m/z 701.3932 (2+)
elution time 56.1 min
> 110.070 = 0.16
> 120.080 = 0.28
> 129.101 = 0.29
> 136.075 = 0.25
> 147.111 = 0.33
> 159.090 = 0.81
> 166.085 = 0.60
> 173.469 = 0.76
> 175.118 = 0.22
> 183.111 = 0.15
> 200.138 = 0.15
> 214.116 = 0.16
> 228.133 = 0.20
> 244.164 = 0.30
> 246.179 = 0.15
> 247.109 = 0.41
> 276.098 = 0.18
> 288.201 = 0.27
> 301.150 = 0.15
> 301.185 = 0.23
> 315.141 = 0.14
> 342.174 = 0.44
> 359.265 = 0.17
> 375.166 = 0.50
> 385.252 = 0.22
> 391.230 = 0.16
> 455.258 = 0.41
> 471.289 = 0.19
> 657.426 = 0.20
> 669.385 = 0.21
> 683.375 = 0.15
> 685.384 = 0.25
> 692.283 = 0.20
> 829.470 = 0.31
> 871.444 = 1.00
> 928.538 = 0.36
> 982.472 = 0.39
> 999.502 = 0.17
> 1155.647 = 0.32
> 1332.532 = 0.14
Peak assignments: 147.11 y1 +K; 246.18 y2 +V; 829.47 y8; 928.54 y9 +V; 247.11 b2 +VM[Oxidation]; 375.17 b3 +Q; 129.10 y1-H2O; 183.11 b2-CH4SO; 669.39 precursor-CH4SO^2
Peptide: VM[Oxidation]QVVNADAIVVK (confidence 99%)
PTMs: oxidation on M2
Elemental formula: C61H108N16O19S
Calculated mass: 1400.7697 Da
Intensity explained: 23%
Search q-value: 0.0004
Order not shown by the fragments: V1-M2, N6-V11
Further peaks fit a co-eluting peptide: ESWQGEDVGIGPK (2+), giving 244.16 y2; 301.19 y3; 471.29 y5; 685.38 y7; 871.44 y9; 999.50 y10

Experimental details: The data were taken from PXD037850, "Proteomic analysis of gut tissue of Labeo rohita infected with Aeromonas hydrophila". Organism(s): Labeo rohita. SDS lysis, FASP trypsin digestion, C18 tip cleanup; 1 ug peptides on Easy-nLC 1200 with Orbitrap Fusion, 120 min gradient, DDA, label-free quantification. Conditions of this sample: material: intestine tissue; treatment: vehicle (PBS injection); time: 48 hours post infection. Digestion: trypsin. Fragment spectra were generated by HCD and measured on Orbitrap Fusion.